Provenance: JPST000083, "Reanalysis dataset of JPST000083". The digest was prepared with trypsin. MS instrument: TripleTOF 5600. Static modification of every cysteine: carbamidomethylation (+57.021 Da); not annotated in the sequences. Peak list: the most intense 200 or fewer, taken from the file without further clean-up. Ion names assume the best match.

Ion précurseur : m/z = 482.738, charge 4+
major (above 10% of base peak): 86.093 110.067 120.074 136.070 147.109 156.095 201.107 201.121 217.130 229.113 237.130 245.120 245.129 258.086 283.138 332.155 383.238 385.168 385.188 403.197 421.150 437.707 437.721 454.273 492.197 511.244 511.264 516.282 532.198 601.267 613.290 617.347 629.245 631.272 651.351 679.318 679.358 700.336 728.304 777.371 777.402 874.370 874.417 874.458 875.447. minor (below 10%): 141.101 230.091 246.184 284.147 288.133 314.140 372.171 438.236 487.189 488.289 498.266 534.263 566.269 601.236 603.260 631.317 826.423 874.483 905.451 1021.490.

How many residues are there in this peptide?
Length: 16 residues.

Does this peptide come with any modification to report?
No modifications to list.

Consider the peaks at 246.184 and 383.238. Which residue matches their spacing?
Between the peaks lies a gap of 137.054, matching histidine (H), for which the residue mass is 137.059.

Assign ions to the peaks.
874.417 y7, 201.121 a2, 777.371 y6, 403.197 PFSA internal, 437.721 y7 2+, 516.282 PFSAI internal, 629.245 PCYAH internal, 617.347 y5, 383.238 y3, 454.273 y4, 229.113 b2, 511.244 y8 2+, 532.198 CYAH internal, 613.290 b6-H2O, 1021.490 y8, 631.317 b6, 246.184 y2

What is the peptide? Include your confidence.
DIPFSAIYFPCYAHVK
Estimated probability: 0.99